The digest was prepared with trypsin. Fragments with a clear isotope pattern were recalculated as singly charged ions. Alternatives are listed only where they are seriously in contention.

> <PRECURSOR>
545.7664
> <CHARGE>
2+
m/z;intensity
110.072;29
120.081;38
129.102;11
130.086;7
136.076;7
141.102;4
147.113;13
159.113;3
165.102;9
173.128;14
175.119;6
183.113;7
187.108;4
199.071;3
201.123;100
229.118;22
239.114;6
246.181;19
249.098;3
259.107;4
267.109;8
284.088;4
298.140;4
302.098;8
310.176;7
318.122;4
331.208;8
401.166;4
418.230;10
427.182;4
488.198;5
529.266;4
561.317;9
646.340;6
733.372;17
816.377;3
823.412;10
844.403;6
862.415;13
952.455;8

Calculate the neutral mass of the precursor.
Neutral mass: 1089.518 Da; formula: (m/z − 1.00728) × 2.

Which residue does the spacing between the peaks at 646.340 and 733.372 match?
Measured gap 87.032 versus residue mass 87.032: a match to serine (S).

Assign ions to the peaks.
147.113 is y1 | 246.181 is y2 | 418.230 is y4 | 646.340 is y6 | 733.372 is y7 | 862.415 is y8 | 229.118 is b2 | 129.102 is y1-H2O | 130.086 is y1-NH3 | 529.266 is y5-H2O | 844.403 is y8-H2O | 427.182 is b4-H2O | 201.123 is a2 | 159.113 is internal SV-CO | 187.108 is internal SV | 284.088 is internal EGD-H2O | 302.098 is internal EGD | 401.166 is internal VEGD

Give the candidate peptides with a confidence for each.
DLESVEGDVK [99%]